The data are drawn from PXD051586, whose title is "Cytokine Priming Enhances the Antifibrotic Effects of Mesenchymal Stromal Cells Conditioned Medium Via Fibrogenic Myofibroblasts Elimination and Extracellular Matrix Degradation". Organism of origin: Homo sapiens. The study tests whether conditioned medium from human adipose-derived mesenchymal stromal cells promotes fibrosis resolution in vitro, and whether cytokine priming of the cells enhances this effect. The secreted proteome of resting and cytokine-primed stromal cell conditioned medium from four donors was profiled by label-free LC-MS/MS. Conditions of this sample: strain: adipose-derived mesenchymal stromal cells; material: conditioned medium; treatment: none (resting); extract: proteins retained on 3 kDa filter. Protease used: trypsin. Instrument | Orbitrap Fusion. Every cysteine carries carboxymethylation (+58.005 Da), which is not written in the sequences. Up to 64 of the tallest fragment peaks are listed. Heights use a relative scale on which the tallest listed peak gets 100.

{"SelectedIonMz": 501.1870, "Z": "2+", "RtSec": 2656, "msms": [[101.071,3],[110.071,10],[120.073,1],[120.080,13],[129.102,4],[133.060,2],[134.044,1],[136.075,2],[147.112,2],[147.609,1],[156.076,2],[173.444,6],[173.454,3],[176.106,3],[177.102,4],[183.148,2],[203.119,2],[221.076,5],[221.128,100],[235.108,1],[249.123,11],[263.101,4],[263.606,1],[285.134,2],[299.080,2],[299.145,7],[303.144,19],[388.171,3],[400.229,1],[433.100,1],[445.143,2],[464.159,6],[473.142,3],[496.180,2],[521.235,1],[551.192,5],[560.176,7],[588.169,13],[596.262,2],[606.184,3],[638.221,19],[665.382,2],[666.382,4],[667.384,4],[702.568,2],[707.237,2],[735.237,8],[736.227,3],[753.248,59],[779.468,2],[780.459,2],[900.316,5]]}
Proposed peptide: TFDSSCHF
Assignment confidence: 99%
Alternative assignments: -
Formula: C43H56N10O16S
Monoisotopic mass: 1000.3596 Da
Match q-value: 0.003
Protein: SPARC (SPARC, P09486)
Position in protein: 118-125
Measured neutral mass: 1000.359 Da
Order not fixed by the main ion series: H7-F8
What each peak is: 303.144 is y2+ | 464.159 is y3+ | 551.192 is y4+ | 638.221 is y5+ | 753.248 is y6+ | 900.316 is y7+ | 249.123 is b2+ | 285.134 is y2-H2O+ | 735.237 is y6-H2O+ | 221.128 is a2+ | 235.108 is int. FD-CO | 263.101 is int. FD | 299.080 is int. CH | 473.142 is int. SSCH | 110.071 is Imm-H | 120.080 is Imm-F